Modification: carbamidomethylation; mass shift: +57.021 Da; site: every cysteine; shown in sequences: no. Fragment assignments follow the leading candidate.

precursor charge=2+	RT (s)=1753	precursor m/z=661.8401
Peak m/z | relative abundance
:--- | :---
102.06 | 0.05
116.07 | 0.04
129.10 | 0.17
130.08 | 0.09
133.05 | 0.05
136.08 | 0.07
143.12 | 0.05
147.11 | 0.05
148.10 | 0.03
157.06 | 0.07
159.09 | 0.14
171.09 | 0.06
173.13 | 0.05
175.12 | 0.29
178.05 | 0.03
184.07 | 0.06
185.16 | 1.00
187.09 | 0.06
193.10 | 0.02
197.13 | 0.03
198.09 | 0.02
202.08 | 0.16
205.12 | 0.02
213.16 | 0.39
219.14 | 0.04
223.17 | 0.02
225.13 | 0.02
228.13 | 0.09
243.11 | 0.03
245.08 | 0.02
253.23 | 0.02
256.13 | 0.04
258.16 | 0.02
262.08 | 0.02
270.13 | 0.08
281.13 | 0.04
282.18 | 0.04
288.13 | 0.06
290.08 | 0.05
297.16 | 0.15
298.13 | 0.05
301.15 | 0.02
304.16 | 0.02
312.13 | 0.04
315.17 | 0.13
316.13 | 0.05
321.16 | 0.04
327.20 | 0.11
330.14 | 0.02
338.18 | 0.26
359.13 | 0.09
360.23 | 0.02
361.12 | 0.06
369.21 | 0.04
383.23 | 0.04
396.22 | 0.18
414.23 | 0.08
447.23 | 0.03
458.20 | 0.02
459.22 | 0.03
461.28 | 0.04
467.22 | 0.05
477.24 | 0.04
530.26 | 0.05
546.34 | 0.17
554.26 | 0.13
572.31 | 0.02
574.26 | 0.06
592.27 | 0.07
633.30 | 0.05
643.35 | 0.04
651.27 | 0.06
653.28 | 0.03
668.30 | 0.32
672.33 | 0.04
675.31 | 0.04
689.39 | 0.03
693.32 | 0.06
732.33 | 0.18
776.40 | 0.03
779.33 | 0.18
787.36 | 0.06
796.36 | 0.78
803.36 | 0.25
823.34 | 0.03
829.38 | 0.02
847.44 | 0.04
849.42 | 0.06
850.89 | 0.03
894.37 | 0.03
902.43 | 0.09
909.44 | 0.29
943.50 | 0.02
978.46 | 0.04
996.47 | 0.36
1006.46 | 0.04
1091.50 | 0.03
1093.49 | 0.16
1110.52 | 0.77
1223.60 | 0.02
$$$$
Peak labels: 175.12 = y1 +R, 338.18 = y2 +Y, 467.22 = y3 +E, 554.26 = y4 +S, 668.30 = y5 +N, 796.36 = y6 +Q, 909.44 = y7 +I, 996.47 = y8 +S, 1110.52 = y9 +N, 1223.60 = y10 +I, 213.16 = b2 +VI, 327.20 = b3 +N, 414.23 = b4 +S, 321.16 = y2-NH3, 651.27 = y5-NH3, 779.33 = y6-NH3, 978.46 = y8-H2O, 1093.49 = y9-NH3, 396.22 = b4-H2O, 185.16 = a2, 184.07 = int(NS-H2O), 202.08 = int(NS), 228.13 = int(IN), 243.11 = int(QN), 297.16 = int(INS-H2O), 315.17 = int(INS), 330.14 = int(QNS), 102.06 = imm E, 136.08 = imm Y
Possible identities:
  VINSIQNSEYR - 99%
Mass error: +2.3 ppm
Bond coverage: 10 of 10
Measured neutral mass: 1321.666 Da
Stretches of unproven order: none

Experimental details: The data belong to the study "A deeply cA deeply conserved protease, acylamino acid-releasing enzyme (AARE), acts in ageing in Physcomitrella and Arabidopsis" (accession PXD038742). Experimental condition: organism: Physcomitrella patens. Digestion was done with trypsin. Instrument used: Q Exactive.